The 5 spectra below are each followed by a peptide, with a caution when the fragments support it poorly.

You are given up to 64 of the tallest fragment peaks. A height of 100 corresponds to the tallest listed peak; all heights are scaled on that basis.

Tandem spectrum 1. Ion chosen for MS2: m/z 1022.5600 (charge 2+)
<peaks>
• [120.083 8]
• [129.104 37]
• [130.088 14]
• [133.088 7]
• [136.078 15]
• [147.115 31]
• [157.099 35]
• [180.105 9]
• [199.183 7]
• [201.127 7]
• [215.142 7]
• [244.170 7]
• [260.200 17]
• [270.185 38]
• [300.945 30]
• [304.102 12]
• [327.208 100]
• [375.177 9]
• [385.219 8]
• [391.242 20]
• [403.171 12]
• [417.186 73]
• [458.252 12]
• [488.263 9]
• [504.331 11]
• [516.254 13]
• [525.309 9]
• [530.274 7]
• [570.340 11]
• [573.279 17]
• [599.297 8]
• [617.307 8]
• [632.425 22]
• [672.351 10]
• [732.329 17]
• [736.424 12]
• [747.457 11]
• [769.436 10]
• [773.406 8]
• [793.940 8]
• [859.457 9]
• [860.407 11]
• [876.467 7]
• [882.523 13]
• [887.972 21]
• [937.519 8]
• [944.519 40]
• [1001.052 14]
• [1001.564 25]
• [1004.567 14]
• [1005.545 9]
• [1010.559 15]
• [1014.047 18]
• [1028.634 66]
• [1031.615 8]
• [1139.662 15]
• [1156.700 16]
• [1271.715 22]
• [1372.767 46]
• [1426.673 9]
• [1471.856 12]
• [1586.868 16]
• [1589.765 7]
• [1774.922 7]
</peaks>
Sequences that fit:
#1 [Carbamyl]-IIGMDVTDQPALDKLMIK, probability 0.90
Precursor error: +15.2 ppm
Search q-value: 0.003
Source protein: Enolase (eno, A0A1D2K5L8)
Marked peaks:
  327.208 b3+
  417.186 int. IGMD
  1028.634 y9+
  1372.767 y12+
  944.519 y17++
  270.185 b2+
  129.104 a1+
  157.099 b1+
  147.115 y1+
  1271.715 y11+
  632.425 y5+
  887.972 y16++
  391.242 y3+
  1014.047 precursor-NH3++
  260.200 y2+
  573.279 b5+
  1156.700 y10+
  1586.868 y14+
  1139.662 y10-NH3+
  130.088 y1-NH3+
  403.171 int. GMDV
  458.252 b4+
  304.102 int. GMD
  1471.856 y13+
  736.424 y13++
  504.331 y4+
  747.457 y6+
  570.340 y10-NH3++
  672.351 b6+
  525.309 int. PALDK
  488.263 int. DKLM
  859.457 y15++
  793.940 y14++
  773.406 b7+
  1774.922 y16+
  201.127 int. VT

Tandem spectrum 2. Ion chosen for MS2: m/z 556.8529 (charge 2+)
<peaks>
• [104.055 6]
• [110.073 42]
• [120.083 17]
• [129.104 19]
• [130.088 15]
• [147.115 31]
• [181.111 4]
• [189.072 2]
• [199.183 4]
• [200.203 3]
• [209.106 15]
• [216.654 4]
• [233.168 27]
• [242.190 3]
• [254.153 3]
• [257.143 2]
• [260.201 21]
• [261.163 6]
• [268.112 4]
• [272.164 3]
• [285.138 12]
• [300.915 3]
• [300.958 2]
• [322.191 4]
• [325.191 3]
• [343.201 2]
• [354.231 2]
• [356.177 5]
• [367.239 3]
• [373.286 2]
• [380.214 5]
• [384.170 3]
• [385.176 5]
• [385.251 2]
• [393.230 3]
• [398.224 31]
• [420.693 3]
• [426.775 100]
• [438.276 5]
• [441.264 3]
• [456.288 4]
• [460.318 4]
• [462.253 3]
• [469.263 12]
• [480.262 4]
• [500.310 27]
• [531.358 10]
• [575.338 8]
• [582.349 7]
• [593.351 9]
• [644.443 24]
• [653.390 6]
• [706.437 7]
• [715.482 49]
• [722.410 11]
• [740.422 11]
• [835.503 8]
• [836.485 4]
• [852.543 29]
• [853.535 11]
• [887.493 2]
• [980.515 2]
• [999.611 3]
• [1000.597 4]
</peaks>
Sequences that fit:
#1 IFHALASILK, probability 0.99
Precursor error: +14.3 ppm
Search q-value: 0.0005
Source protein: Enolase (eno, A0A1D2K5L8)
Specificity: one end was not made by the enzyme
Marked peaks:
  426.775 y8++
  715.482 y7+
  110.073 imm. H
  147.115 y1+
  398.224 b3+
  852.543 y8+
  500.310 y9++
  233.168 a2+
  644.443 y6+
  260.201 y2+
  129.104 y1-H2O+
  120.083 imm. F
  209.106 int. HA
  130.088 y1-NH3+
  285.138 int. FH
  469.263 b4+
  740.422 b7+
  722.410 b7-H2O+
  531.358 y5+
  582.349 b5+
  653.390 b6+
  261.163 b2+
  380.214 b3-H2O+
  356.177 int. FHA
  460.318 y4+
  322.191 int. HAL
  181.111 int. HA-CO
  242.190 y2-H2O+
  393.230 int. HALA
  254.153 int. LAS-H2O
  272.164 int. LAS
  999.611 y9+
  441.264 a4+
  373.286 y3+
  257.143 int. FH-CO
  343.201 int. ALAS
  385.251 int. LASI

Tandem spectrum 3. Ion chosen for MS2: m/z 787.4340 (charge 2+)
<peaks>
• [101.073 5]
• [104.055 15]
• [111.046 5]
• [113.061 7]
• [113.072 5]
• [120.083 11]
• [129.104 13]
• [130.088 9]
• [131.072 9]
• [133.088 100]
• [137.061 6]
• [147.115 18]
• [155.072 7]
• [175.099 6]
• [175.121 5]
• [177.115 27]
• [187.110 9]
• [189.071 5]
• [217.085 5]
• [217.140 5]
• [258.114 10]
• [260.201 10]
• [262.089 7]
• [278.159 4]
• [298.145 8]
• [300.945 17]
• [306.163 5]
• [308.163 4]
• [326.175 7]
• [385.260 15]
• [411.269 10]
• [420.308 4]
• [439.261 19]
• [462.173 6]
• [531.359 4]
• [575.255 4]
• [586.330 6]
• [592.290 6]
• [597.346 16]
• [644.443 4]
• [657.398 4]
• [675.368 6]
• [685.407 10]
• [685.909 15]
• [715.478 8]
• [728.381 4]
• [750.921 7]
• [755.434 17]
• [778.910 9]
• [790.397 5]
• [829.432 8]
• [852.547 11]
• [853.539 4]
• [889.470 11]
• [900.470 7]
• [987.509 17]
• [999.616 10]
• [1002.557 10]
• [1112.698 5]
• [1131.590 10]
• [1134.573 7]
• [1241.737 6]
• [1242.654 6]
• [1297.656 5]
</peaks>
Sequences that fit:
#1 [Carbamidomethyl]-M[Oxidation]GAEIFHALASILK, probability 0.90
Precursor error: +12.7 ppm
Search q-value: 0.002
Source protein: Enolase (eno, A0A1D2K5L8)
Marked peaks:
  147.115 y1+
  755.434 precursor-CH4SO++
  685.909 y13++ iso1
  104.055 imm. M
  129.104 y1-H2O+
  852.547 y8+
  120.083 imm. F
  999.616 y9+
  260.201 y2+
  685.407 y13++
  258.114 int. GAE
  778.910 precursor-NH3++
  130.088 y1-NH3+
  715.478 y7+
  262.089 b2+
  592.290 b11-H2O++
  462.173 b4+
  1241.737 y11+
  1112.698 y10+
  575.255 b5+
  644.443 y6+
  531.359 y5+

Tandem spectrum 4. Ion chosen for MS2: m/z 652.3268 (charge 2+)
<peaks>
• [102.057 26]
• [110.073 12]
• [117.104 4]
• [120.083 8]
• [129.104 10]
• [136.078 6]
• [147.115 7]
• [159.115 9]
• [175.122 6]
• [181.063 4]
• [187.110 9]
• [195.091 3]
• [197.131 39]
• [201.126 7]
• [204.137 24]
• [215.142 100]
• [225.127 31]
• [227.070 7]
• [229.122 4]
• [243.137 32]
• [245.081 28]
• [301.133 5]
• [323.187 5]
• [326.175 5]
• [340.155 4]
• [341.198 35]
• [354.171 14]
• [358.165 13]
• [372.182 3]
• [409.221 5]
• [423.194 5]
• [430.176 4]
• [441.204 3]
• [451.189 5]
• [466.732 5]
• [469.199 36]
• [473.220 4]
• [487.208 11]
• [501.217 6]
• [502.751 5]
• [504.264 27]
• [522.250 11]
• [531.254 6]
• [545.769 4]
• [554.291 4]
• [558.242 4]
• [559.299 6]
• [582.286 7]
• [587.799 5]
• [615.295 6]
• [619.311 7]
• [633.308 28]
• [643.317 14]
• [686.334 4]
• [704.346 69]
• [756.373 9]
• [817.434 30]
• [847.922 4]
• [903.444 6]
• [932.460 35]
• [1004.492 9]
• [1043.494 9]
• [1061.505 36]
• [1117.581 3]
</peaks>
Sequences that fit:
#1 ELEDLAEYHGK, probability 0.90
Precursor error: +22.9 ppm
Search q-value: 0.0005
Source protein: Enolase (eno, A0A1D2K5L8)
Specificity: one end was not made by the enzyme
Marked peaks:
  215.142 a2+
  704.346 y6+
  1061.505 y9+
  469.199 b4-H2O+
  932.460 y8+
  341.198 y3+
  243.137 b2+
  225.127 b2-H2O+
  817.434 y7+
  245.081 int. ED
  633.308 y5+
  504.264 y4+
  102.057 a1+
  204.137 y2+
  643.317 precursor-H2O++
  354.171 b3-H2O+
  358.165 int. LED
  110.073 imm. H
  522.250 y9-H2O++
  487.208 b4+
  129.104 y1-H2O+
  187.110 y2-NH3+
  1043.494 y9-H2O+
  201.126 int. DL-CO
  147.115 y1+
  582.286 b5-H2O+
  227.070 int. ED-H2O
  615.295 y5-H2O+
  501.217 int. AEYH
  531.254 y9++
  136.078 imm. Y
  301.133 int. YH
  587.799 y10++
  409.221 y7++
  466.732 y8++
  323.187 y3-H2O+
  686.334 y6-H2O+
  340.155 int. LED-H2O
  229.122 int. DL
  430.176 int. EYH
  372.182 b3+
  195.091 int. HG

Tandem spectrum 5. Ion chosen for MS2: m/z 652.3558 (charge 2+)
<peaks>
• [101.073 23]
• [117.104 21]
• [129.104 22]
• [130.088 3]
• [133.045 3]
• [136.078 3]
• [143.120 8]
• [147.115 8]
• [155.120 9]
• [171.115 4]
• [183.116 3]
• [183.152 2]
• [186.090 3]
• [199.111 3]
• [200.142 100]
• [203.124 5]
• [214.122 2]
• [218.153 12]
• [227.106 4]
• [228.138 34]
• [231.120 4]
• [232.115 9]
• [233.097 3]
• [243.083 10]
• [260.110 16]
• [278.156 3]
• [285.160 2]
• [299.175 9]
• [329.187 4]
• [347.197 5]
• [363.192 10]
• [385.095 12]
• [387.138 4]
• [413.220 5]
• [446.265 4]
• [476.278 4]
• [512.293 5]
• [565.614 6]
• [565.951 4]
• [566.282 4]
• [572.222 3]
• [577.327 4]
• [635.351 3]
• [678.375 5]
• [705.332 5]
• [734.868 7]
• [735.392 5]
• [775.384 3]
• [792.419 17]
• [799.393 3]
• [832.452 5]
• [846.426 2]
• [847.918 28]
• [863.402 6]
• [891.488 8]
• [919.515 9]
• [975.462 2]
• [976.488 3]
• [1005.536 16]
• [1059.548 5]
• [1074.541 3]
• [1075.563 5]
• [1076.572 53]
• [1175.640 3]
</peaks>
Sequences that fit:
#1 [Carbamidomethyl]-AVANVNTTISEK, probability 0.80
Marked peaks:
  200.142 a2+
  1076.572 y10+
  228.138 b2+
  101.073 a1+
  129.104 y1-H2O+
  792.419 y7+
  1005.536 y9+
  363.192 y3+
  299.175 b3+
  147.115 y1+
  143.120 int. VA-CO
  891.488 y8+
  1059.548 y10-NH3+
  512.293 b5+
  413.220 b4+
  678.375 y6+
  476.278 y4+
  577.327 y5+
  171.115 int. VA
  186.090 int. AN
  130.088 y1-NH3+
  1175.640 y11+
  214.122 int. NV
  285.160 int. VAN

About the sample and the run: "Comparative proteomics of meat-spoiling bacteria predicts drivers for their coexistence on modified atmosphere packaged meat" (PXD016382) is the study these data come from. Enzymatic digestion was performed using trypsin. Instrument and fragmentation method: Q Exactive HF-X, HCD.